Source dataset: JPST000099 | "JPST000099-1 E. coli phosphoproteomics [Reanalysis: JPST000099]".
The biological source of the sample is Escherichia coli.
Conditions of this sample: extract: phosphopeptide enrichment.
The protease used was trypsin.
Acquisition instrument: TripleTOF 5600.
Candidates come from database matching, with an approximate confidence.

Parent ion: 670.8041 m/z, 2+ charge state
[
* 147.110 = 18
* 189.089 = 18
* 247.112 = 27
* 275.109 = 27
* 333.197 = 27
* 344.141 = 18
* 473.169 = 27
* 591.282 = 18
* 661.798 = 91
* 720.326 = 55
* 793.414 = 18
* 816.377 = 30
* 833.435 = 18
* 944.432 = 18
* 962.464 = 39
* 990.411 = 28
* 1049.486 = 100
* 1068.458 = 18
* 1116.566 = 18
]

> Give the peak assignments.
mz,ion
1049.486,y8
661.798,p-H2O++
720.326,y5
962.464,y7
816.377,y6-NH3
990.411,b8-H2O
333.197,y2
275.109,b2-NH3
147.110,y1
591.282,y4
944.432,y7-H2O

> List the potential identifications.
QYSELEEEWK - 0.99